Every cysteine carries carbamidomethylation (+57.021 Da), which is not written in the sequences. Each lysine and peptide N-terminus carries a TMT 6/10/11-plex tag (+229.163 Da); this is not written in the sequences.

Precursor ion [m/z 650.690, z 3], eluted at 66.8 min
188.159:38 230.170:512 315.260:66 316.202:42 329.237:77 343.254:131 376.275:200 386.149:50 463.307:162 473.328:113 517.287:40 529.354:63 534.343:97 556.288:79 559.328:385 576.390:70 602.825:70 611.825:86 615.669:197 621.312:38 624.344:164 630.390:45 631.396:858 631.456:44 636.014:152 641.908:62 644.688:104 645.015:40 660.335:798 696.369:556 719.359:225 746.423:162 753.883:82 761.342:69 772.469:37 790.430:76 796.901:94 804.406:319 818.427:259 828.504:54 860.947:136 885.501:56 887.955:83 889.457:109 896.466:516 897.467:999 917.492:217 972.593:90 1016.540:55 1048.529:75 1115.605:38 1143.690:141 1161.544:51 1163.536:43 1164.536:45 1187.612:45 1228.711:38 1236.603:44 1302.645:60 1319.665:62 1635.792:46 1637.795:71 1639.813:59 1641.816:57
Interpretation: LTDCVVMRDPASK
Certainty: confident
PTMs: only the fixed ones
Calculated mass: 1949.0480 Da
Matched intensity: 59%
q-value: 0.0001
Protein match: Heterogeneous nuclear ribonucleoproteins A2/B1 (HNRNPA2B1, A0ABI7XMH4)
Position in protein: 138-150
Neutral mass: 1949.048 Da
Residues whose order the peaks leave open: none
Peak labels:
376.28,y1
463.31,y2
534.34,y3
631.40,y4
316.20,y4++
746.42,y5
517.29,y7++
696.37,y10++
753.88,y11++
804.41,y12++
343.25,b1
559.33,b3
719.36,b4
818.43,b5
917.49,b6
1048.53,b7
602.83,b8++
1319.67,b9
660.34,b9++
885.50,y6-NH3
1016.54,y7-NH3
1115.61,y8-NH3
1187.61,b8-NH3
1302.65,b9-NH3
315.26,a1
790.43,a5
644.69,parent-H2O+++
645.02,parent-NH3+++
230.17,cleaved tag

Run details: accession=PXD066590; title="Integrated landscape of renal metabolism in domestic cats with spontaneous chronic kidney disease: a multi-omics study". Organism of origin: Felis catus. The sample: material: kidney medulla. Protease used: trypsin. Spectrometer: Orbitrap Fusion Lumos.